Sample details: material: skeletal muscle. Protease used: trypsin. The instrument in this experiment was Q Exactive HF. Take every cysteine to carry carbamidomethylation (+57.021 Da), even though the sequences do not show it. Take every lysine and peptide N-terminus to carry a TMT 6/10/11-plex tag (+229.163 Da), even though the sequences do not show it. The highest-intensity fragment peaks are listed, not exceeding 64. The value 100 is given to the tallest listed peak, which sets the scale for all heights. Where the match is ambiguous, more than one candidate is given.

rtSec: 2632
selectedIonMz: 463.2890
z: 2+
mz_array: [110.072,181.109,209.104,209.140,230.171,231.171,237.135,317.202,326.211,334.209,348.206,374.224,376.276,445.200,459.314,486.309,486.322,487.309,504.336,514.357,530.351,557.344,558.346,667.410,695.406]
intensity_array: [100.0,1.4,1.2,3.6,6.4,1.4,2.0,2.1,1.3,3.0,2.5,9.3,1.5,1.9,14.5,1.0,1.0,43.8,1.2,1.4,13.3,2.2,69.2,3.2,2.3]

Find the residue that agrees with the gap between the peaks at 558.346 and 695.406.
Observed 137.060, residue mass 137.059, matched to histidine (H).

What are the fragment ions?
110.07 imm. H; 181.11 internal AH-28; 209.10 internal AH; 209.14 internal HV-28; 230.17 cleaved tag; 231.17 y2; 237.14 internal HV; 317.20 b1; 348.21 b5^2+; 374.22 b2; 459.31 a3; 487.31 b3; 530.35 a4; 558.35 b4; 667.41 a5; 695.41 b5

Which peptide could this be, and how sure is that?
SGLAHVL
ID confidence: strong
Other candidates: none found

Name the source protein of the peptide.
Ribosome-releasing factor 2, mitochondrial (Gfm2, Q8R2Q4), residues 773 to 779.